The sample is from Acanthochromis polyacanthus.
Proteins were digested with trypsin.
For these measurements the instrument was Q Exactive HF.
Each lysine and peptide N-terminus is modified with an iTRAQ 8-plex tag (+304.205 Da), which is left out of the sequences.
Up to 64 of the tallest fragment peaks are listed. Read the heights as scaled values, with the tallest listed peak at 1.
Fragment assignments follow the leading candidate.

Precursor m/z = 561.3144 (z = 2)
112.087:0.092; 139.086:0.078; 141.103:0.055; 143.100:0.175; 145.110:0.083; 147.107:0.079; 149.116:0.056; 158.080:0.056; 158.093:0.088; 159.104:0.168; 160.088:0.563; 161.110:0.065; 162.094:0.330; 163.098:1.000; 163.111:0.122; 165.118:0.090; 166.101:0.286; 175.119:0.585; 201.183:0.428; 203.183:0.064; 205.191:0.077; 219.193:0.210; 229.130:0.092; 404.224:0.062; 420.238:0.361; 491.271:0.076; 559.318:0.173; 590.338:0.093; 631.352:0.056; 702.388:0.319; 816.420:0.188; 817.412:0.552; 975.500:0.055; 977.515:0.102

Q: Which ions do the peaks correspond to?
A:
* 175.119 = y1
* 404.224 = y4
* 631.352 = y6
* 702.388 = y7
* 420.238 = b1
* 491.271 = b2
* 590.338 = b3
* 158.093 = y1-17
* 229.130 = y2-17
* 112.087 = imm(R-17)

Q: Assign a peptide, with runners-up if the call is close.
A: DAVQSAAR
Posterior probability: 98%